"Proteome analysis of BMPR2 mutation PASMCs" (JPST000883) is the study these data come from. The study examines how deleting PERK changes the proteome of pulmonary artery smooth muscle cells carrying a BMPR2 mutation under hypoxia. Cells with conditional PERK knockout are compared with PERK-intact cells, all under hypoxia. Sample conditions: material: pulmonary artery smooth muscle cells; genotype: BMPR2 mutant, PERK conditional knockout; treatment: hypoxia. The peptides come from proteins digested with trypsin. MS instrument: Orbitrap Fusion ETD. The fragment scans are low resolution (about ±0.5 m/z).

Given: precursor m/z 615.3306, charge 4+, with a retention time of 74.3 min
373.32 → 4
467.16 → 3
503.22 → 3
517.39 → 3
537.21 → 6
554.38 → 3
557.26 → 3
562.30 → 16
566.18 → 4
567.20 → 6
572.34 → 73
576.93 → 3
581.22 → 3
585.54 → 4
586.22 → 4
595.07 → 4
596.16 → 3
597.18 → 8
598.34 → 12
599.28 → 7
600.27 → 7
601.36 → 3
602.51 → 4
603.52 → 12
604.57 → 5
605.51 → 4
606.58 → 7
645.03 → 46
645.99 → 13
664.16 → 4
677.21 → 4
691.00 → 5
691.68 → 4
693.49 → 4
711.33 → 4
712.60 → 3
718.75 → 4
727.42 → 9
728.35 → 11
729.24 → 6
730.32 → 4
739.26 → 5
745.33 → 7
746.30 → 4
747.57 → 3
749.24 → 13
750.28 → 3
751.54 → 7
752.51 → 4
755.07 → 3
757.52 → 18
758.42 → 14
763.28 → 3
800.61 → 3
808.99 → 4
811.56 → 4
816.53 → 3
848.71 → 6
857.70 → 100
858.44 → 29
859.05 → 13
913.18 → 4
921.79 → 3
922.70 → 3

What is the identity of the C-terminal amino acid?
K = lysine.

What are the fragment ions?
  373.32 y(3)
  645.03 y(12)^2
  857.70 y(16)^2
  572.34 y(16)^3
  757.52 y(21)^3
  503.22 b(5)
  745.33 b(7)
  727.42 b(7)-H2O
  728.35 b(7)-NH3
  598.34 b(6)-H2O or y(5)-H2O
  729.24 b(7)-NH3 M+1
  746.30 b(7) M+1

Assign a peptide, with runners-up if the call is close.
  GMSLNLEPDNVGVVVFGNDKLIK, 0.99

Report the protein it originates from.
ATP synthase F(1) complex subunit alpha, mitochondrial (Atp5f1a, Q03265), residues 104 to 126.

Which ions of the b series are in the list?
b5 and b7.

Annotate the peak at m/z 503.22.
m/z 503.22 is due to b(5), that is, the first 5 residues (GMSLN), charge 1+.

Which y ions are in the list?
y3, y12, y16 and y21.